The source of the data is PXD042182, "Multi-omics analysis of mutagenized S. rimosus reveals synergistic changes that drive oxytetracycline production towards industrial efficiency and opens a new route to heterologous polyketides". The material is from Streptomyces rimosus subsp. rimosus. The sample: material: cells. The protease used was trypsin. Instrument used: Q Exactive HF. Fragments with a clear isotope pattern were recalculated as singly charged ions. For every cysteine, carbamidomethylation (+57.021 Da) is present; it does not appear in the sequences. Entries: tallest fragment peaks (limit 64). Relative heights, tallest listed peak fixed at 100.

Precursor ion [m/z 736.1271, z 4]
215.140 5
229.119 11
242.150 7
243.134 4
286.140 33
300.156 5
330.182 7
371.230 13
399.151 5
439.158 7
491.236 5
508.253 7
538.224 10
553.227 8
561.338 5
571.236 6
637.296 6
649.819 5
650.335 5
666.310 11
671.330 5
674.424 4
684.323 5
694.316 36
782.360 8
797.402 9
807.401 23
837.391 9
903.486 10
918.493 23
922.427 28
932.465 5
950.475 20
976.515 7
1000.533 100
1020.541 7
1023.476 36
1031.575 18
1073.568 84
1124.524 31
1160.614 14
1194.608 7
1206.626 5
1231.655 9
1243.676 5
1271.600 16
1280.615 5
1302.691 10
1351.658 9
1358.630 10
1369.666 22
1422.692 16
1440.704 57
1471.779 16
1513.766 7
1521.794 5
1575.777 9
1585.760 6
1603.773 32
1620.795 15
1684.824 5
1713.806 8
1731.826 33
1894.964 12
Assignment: EDGHVWLLPHNAAYQPIPGDEATILGK [very strong]
Molecular formula: C134H201N35O40
Monoisotopic mass: 2940.4770 Da
Precursor mass error: +0.8 ppm
Explained intensity: 40%
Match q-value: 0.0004
Protein: LexA repressor (lexA2, A0ABY3YYS8)
Taxon: Streptomyces rimosus
Explained peaks: 903.486 y9 | 1000.533 y10 | 1894.964 y18 | 439.158 b4 | 538.224 b5 | 837.391 b7 | 950.475 b8 | 649.819 b11++ | 1369.666 b12 | 1440.704 b13 | 1603.773 b14 | 1731.826 b15 | 932.465 b26+++ | 1280.615 b11-H2O | 1351.658 b12-H2O | 1422.692 b13-H2O | 1585.760 b14-H2O | 1713.806 b15-H2O | 1575.777 a14 | 399.151 int. PGDE | 491.236 int. PHNAA | 571.236 int. PGDEAT